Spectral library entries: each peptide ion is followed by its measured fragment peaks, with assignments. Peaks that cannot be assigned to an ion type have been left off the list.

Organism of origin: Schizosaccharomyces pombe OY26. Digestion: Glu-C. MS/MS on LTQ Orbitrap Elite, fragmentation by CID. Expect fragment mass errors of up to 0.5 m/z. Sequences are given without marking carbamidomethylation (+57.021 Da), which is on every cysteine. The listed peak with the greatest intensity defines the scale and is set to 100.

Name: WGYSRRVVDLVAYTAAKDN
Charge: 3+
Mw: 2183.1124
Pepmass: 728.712
ions:
  376.0: 3  # y3
  560.5: 63  # b9 2+
  617.0: 6  # b10 2+
  666.3: 7  # b11 2+
  685.0: 50  # b18 3+
  702.3: 15  # b12 2+
  783.8: 13  # b13 2+
  834.4: 18  # b14 2+
  853.2: 9  # y8
  869.8: 47  # b15 2+
  905.3: 100  # b16 2+ or b7
  969.4: 21  # b17 2+
  1065.6: 4  # y10
  1066.6: 3  # y10 M+1
  1119.5: 2  # b9
Match confidence: 0.99

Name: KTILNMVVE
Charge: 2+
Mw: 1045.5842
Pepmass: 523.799
ions:
  148.1: 4  # y1
  247.0: 45  # y2
  343.3: 3  # b3
  400.8: 13  # b7 2+
  438.2: 2  # b4-H2O
  450.3: 9  # b8 2+
  456.3: 13  # b4
  457.4: 3  # b4 M+1
  477.2: 10  # y4
  478.3: 2  # y4 M+1
  553.3: 12  # b5-NH3
  554.3: 2  # b5-NH3 M+1
  570.5: 6  # b5
  571.4: 3  # b5 M+1
  573.2: 2  # y5-H2O
  591.3: 5  # y5
  701.4: 19  # b6
  702.4: 6  # b6 M+1
  704.3: 5  # y6
  783.5: 3  # b7-NH3
  800.4: 100  # b7
  801.4: 35  # b7 M+1
  899.5: 84  # b8
  900.5: 34  # b8 M+1
Match confidence: 0.99